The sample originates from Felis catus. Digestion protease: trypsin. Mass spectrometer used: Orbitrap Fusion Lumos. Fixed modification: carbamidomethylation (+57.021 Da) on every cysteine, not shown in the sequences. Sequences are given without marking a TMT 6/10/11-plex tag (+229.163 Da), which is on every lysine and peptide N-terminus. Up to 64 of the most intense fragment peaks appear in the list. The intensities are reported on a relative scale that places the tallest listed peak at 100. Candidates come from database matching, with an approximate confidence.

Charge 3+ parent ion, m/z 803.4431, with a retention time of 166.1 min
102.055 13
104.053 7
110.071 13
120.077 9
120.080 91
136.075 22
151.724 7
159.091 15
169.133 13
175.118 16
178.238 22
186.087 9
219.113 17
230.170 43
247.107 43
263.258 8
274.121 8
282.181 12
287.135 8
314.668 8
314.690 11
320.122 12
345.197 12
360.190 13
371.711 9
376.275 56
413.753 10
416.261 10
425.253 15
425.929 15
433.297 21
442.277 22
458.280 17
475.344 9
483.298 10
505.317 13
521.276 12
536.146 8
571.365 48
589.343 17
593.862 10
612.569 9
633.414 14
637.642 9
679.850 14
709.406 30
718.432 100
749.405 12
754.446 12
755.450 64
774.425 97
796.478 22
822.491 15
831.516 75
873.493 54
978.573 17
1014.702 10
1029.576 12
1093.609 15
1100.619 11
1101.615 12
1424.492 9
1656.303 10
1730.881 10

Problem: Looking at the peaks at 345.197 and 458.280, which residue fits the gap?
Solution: The residue mass of leucine or isoleucine (L/I) is 113.084, which matches the gap of 113.083.

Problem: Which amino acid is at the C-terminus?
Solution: Arginine, R.

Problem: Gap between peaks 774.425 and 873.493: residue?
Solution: The gap amounts to 99.068; the matching residue is valine (V) at residue mass 99.068.

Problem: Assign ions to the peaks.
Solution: 175.12 is y1, 442.28 is y4, 589.34 is y5, 774.43 is y7, 873.49 is y8, 1100.62 is y10, 345.20 is b1, 458.28 is b2, 571.37 is b3, 718.43 is b4, 831.52 is b5, 1093.61 is b7, 425.25 is y4-NH3, 186.09 is internal AN, 320.12 is internal FDG, 120.08 is imm. F, 230.17 is intact tag, 1101.62 is y10 M+1

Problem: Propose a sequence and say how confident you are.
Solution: {"DILFLFDGSANLVGQFPAVR": "almost certain"}

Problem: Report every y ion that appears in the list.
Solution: y1, y4, y5, y7, y8 and y10.

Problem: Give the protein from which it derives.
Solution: Collagen type VI alpha 3 chain (COL6A3, A0ABI7X184), residues 631 to 650.

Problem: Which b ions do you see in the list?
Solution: b1, b2, b3, b4, b5 and b7.